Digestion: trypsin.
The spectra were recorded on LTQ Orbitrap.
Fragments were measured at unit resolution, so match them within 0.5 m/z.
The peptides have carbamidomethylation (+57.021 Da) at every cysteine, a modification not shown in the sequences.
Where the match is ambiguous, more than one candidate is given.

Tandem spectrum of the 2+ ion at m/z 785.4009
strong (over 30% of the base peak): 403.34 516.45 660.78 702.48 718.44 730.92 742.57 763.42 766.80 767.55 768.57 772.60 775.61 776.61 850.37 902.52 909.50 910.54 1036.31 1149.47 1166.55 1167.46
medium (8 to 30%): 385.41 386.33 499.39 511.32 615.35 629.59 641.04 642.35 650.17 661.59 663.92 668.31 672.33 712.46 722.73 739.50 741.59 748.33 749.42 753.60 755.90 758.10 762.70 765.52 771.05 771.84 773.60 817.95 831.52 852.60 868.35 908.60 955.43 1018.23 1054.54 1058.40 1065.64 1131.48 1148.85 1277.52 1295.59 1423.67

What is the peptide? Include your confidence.
GSVCTYLSSVLQQK (0.99)

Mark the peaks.
403.34 is y3+ | 516.45 is y4+ | 615.35 is y5+ | 650.17 is b6-H2O+ | 663.92 is y11++ | 668.31 is b6+ | 702.48 is y6+ | 763.42 is b7-H2O+ | 850.37 is b8-H2O+ | 868.35 is b8+ | 902.52 is y8+ | 955.43 is b9+ | 1054.54 is b10+ | 1065.64 is y9+ | 1166.55 is y10+ | 1167.46 is b11+ | 1277.52 is b12-H2O+ | 1295.59 is b12+ | 1423.67 is b13+

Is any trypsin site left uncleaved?
Missed sites: 0.